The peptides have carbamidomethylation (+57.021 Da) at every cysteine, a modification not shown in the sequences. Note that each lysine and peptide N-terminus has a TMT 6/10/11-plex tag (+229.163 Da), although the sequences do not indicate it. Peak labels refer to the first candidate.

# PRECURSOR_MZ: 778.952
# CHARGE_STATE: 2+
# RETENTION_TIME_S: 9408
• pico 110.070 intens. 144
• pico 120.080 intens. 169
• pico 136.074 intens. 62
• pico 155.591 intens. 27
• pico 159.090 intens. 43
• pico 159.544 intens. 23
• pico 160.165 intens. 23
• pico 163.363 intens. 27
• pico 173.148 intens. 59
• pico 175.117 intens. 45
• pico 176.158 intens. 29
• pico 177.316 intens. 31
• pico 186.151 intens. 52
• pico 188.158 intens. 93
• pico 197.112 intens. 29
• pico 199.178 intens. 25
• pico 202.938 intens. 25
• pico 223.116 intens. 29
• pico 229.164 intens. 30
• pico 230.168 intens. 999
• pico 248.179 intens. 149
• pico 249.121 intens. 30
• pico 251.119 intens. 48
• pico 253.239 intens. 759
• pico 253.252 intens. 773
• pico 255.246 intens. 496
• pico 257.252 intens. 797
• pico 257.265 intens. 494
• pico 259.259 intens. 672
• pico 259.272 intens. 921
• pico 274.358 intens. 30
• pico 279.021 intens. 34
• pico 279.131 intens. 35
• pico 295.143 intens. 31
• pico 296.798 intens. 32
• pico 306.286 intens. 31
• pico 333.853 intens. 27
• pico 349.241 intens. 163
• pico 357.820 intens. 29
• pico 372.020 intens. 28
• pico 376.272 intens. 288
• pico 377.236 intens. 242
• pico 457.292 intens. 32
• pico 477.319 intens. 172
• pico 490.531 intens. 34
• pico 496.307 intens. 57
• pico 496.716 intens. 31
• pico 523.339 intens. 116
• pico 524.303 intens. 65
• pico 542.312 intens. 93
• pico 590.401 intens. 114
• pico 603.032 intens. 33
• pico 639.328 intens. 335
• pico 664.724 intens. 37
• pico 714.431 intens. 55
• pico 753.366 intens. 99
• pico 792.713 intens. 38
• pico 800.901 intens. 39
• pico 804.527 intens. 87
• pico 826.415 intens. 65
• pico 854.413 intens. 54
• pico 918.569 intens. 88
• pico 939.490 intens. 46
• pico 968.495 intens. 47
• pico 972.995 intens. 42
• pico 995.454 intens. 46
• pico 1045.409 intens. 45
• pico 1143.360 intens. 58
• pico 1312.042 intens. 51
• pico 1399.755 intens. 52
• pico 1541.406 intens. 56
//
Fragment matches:
376.27  y1
477.32  y2
590.40  y3
804.53  y5
918.57  y6
377.24  b1
524.30  b2
639.33  b3
753.37  b4
854.41  b5
349.24  a1
496.31  a2
826.42  a5
120.08  immonium F
230.17  intact tag
Putative peptide: FFN[+0.9840]NTLLTK [99%]
PTMs: deamidation on N3
Molecular formula: C68[13C]8H119N13[15N]2O19
Theoretical neutral mass: 1555.9016 Da
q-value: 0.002
Observed mass: 1555.889 Da

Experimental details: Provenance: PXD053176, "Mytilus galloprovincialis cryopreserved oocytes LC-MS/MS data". Organism of origin: Mytilus galloprovincialis. Sample conditions: material: oocytes; multiplexed conditions: seawater control, DMSO 1.5 M, ethylene glycol 1.5 M, each cryoprotectant with flash freezing or monitored slow freezing; fraction: 7. Digestion of the proteins employed trypsin. MS instrument: LTQ Orbitrap Elite.